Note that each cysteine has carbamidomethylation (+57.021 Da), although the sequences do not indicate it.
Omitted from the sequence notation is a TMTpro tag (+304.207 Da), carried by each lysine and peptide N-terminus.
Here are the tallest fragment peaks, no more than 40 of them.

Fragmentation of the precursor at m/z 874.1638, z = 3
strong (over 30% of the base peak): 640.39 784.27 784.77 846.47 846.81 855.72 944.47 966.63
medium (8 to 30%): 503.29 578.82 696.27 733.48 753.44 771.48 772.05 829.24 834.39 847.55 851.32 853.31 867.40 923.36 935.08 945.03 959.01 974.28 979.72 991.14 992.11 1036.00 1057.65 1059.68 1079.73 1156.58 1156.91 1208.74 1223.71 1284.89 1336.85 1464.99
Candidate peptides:
- LVTDLPNVQQEIVNIHNTLR (very strong, 99%)
Modified residues: only the fixed ones | Theoretical neutral mass: 2619.4669 Da | Intensity explained: 46% | Neutral mass: 2619.470 Da | Stretches of unproven order: L1-D4, P6-N7, N17-L19
Assignments:
y4+: 503.29
y5+: 640.39
b4+: 733.48
y6+: 753.44
b11++: 771.48
b5+: 846.81
y7+: 867.40
y16++: 944.47
y8+: 966.63
b15++: 991.14
b7+: 1057.65
b16++: 1059.68
y9+: 1079.73
b8+: 1156.58
y10+: 1208.74
b19++: 1223.71
b9+: 1284.89
y11+: 1336.85
y12+: 1464.99

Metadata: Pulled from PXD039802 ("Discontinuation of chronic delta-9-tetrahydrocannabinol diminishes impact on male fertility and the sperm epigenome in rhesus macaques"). Sample species: Macaca mulatta. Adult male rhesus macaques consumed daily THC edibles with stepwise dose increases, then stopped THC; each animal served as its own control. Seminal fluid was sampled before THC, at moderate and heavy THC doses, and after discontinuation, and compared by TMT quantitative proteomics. Sample conditions: run type: fraction series; material: seminal fluid; mixed conditions: pre-THC, moderate THC, heavy THC and post-discontinuation samples plus pooled reference. Digest: trypsin. For these measurements the instrument was Orbitrap Fusion. Fragment tolerance: 0.5 m/z.